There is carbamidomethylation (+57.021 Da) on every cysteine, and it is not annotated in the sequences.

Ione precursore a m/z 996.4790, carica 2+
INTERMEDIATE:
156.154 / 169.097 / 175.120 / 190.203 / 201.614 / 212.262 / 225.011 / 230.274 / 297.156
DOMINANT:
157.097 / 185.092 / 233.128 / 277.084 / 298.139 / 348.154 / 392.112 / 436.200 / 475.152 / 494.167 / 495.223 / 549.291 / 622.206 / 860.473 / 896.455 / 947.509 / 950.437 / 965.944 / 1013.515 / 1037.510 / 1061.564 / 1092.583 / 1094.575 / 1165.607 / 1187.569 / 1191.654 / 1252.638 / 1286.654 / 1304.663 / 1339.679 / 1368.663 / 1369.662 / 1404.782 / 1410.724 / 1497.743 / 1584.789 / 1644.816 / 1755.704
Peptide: SPYFSASSAFSPTILSSDK
Reliability: almost certain, 99%
Share of listed intensity explained: 42%
Bond coverage: 12 of 18
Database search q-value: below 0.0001
Observed mass: 1990.943 Da
Labelled peaks: 157.097 [a2], 185.092 [b2], 348.154 [b3], 436.200 [y4], 495.223 [b4], 549.291 [y5], 860.473 [y8], 947.509 [y9], 1094.575 [y10], 1165.607 [y11], 1252.638 [y12], 1339.679 [y13], 1410.724 [y14], 1497.743 [y15], 1644.816 [y16]
Further peaks fit a co-eluting peptide: M[Oxidation]EDTEPFSAELLSAM[Oxidation]MR (2+, m/z 995.43): 175.120 [y1], 277.084 [b2], 392.112 [b3], 622.206 [b5], 1037.510 [y9], 1368.663 [y12]

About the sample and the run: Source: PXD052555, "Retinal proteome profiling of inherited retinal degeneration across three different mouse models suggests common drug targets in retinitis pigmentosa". Source species: Mus musculus. Conditions of this sample: material: retina; genotype: Pde6b rd10 homozygous; health: retinitis pigmentosa model; time: postnatal day 38; setting: dark rearing to postnatal day 28, then cyclic light rearing for 9 days; sex: male. Protease for the digest: trypsin. Mass spectrometer Q Exactive, fragmentation HCD.